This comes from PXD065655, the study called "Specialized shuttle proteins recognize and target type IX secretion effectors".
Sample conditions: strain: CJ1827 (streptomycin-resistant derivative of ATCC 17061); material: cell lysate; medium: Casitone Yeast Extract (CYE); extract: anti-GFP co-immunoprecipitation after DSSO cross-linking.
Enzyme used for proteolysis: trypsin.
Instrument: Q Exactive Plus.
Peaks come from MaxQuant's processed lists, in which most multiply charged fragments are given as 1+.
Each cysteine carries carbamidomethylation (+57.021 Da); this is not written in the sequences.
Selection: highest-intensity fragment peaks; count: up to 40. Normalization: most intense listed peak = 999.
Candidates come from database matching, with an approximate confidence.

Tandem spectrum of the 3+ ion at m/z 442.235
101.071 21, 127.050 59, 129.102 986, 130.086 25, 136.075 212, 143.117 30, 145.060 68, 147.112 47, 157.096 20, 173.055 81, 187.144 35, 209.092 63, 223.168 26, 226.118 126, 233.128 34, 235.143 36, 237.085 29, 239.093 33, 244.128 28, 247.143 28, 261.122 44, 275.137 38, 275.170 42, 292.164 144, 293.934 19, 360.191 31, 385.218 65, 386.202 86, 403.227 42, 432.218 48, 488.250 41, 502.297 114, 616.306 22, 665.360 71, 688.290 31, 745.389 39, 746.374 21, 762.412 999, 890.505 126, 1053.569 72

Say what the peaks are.
762.412 = y6, 129.102 = y1-H2O, 136.075 = immonium Y, 292.164 = YK internal, 890.505 = y7, 502.297 = y4, 386.202 = y3-NH3, 173.055 = b2, 1053.569 = y8, 665.360 = y5, 145.060 = a2, 385.218 = y3-H2O, 147.112 = y1, 261.122 = PY internal, 275.170 = y2, 403.227 = y3, 488.250 = PYVQ internal, 745.389 = y6-NH3, 233.128 = PY-CO internal, 360.191 = PYV internal, 244.128 = a3, 130.086 = y1-NH3, 616.306 = PYVQQ internal, 101.071 = immonium Q, 157.096 = GV internal

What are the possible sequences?
DGVYKPYVQQK
Assignment confidence: 0.99

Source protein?
Putative metalloprotease (SAMN05444388_103210, A0A1M5KTU8), residues 255 to 265.

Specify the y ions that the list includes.
y1, y2, y3, y4, y5, y6, y7 and y8.

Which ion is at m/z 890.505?
The signal at m/z 890.505 is annotated y7: the last 7 residues (KPYVQQK), charge 1+.